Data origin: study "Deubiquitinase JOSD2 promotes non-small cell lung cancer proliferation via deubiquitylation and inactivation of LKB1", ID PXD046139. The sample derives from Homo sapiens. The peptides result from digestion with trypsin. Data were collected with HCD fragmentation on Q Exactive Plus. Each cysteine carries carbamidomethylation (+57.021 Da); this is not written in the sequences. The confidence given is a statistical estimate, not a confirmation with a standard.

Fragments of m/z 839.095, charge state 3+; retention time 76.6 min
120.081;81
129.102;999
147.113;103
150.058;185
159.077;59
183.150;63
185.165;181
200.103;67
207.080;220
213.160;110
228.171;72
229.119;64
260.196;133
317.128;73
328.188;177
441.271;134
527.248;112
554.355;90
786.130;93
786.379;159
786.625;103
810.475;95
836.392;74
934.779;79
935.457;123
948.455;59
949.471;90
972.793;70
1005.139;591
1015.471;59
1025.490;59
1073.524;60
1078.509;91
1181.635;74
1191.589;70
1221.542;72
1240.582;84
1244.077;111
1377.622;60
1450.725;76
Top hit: IDVLLQQIEELGSEGKVEEAQGM - probable
Modified residues: none | Chemical formula: C107H179N27O40S | Calculated monoisotopic mass: 2514.2523 Da | Intensity explained: 24% | Backbone bonds with an ion: 10 of 22 | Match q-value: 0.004 | Protein match: Luc7-like protein 3 (LUC7L3, O95232) | Position in protein: 136-158 | Measured neutral mass: 2514.263 Da | Termini: one end was not made by the enzyme
Peak identities:
mz,ion
207.08,y2
150.06,y1
328.19,b3
441.27,b4
810.48,b7
554.36,b5
1181.64,b10
317.13,y3-H2O
1221.54,y12
229.12,b2
948.46,y9